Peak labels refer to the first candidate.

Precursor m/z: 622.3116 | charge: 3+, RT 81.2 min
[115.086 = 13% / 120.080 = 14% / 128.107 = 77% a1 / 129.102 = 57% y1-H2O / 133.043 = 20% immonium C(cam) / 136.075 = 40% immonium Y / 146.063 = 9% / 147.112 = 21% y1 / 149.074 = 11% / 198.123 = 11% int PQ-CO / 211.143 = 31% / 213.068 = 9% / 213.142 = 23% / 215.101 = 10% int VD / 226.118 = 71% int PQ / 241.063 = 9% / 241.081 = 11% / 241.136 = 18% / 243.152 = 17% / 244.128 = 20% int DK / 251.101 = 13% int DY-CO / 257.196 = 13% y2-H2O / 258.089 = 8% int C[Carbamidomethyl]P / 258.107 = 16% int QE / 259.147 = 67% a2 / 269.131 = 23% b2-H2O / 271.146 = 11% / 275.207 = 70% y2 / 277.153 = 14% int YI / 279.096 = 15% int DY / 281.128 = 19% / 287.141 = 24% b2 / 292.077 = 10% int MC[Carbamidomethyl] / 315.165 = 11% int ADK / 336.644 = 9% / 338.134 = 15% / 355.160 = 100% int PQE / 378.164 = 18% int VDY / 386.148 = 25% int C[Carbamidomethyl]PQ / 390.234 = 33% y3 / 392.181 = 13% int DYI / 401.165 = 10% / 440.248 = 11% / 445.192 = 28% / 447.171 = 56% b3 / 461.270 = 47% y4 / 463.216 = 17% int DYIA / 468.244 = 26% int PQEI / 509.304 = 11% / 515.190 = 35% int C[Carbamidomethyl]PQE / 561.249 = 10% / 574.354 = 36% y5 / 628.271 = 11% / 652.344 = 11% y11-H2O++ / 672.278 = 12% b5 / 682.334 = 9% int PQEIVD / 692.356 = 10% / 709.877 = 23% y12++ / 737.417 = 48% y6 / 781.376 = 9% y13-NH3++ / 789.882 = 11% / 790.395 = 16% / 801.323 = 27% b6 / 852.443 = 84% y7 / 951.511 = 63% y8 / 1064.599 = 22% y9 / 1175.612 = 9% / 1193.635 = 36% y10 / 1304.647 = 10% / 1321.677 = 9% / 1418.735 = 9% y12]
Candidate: [Acetyl]-LMC[Carbamidomethyl]PQEIVDYIADKK (99%)
Elemental formula: C82H133N19O26S2; Share of listed intensity explained: 79%; Cleavages seen: 12 of 14; Taxon: Homo sapiens; Stretches of unproven order: L1-M2, P4-Q5

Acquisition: The sample was obtained from Homo sapiens. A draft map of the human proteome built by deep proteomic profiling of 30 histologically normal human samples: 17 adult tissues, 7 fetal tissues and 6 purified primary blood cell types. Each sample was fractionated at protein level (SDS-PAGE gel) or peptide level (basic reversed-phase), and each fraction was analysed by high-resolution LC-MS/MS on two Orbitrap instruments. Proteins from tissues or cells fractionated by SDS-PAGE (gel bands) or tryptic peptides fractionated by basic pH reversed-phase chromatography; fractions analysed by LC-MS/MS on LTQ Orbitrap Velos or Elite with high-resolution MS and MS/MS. Conditions of this sample: clinical group: histologically normal; time: adult; material: heart; extract: SDS-PAGE gel protein fractionation; method: gel fractionation, LTQ Orbitrap Elite; fraction: 22. The digestion used trypsin. Precursors were fragmented using HCD.